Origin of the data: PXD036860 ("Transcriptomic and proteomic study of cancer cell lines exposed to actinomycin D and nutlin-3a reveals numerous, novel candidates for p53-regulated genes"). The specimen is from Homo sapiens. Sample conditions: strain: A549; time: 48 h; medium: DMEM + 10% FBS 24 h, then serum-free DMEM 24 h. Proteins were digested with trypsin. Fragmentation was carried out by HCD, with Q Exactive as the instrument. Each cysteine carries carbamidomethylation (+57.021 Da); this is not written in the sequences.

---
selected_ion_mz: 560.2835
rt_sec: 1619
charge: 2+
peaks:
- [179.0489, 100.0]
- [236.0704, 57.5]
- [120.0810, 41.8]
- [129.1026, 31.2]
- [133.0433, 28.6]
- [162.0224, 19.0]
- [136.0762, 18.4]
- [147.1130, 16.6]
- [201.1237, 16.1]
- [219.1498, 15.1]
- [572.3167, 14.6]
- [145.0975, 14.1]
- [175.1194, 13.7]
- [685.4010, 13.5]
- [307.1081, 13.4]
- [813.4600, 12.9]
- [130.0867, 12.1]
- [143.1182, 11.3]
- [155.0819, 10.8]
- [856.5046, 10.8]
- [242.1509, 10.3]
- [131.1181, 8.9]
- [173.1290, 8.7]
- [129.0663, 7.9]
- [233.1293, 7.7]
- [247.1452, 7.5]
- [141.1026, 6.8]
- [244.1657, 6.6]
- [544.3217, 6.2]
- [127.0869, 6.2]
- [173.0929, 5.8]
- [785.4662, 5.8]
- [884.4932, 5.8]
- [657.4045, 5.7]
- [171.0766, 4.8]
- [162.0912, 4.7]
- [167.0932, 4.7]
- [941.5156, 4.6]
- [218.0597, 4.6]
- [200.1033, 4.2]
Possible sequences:
1. RSGASILQAGC - 99%
PTMs: only the fixed ones; Molecular formula: C44H78N16O16S; Precursor error: +2.0 ppm; Matched intensity: 47%; Bonds covered: 5 of 10; Precursor neutral mass: 1118.552 Da; Order not shown by the fragments: R1-I6
Fragment ions:
133.0433	immonium C(cam)
179.0489	y1
218.0597	y2-18
236.0704	y2
307.1081	y3
544.3217	a6
572.3167	b6
657.4045	a7
685.4010	b7
785.4662	a8
813.4600	b8
856.5046	a9
884.4932	b9
941.5156	b10